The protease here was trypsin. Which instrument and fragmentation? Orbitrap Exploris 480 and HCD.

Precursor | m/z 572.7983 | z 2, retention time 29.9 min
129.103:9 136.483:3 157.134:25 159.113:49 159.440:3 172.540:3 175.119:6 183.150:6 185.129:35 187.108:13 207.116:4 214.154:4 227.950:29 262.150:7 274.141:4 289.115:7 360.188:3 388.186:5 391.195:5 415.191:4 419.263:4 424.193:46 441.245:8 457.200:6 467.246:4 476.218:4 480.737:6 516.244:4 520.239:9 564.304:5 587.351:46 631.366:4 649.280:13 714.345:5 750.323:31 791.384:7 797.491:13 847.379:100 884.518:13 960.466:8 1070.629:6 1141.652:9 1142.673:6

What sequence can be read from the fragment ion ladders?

With m/z 572.7983 and charge 2+, the precursor has a neutral mass of 1143.582 Da.

The y-ion series, read from the C-terminus, with a start of 19.018 (water plus a proton):
y1 175.119: +156.101 = R
y2 262.150: +87.031 = S
y3 391.195: +129.045 = E
y4 520.239: +129.044 = possibly E
y5 649.280: +129.041 = E
y6 750.323: +101.043 = T
y7 847.379: +97.056 = P
y8 960.466: +113.087 = L/I
MH+ - last y ion: 184.12 = a gap, perhaps A + L/I

These steps get as far as [184.12 Da]LPTE[129.044 Da]ESR, leaving the gaps open. L is written for L/I.

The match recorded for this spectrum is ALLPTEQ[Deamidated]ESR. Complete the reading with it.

Gap 184.12 -> AL (184.121)
Gap 129.044 -> Q[Deamidated] (129.043)
The whole peptide comes to 1143.577 Da, against 1143.582 measured.

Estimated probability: 99%
Interpreted peaks: 157.134 (a2) | 175.119 (y1) | 185.129 (b2) | 262.150 (y2) | 391.195 (y3) | 415.191 (y7-H2O++) | 424.193 (y7++) | 480.737 (y8++) | 520.239 (y4) | 649.280 (y5) | 750.323 (y6) | 847.379 (y7) | 960.466 (y8)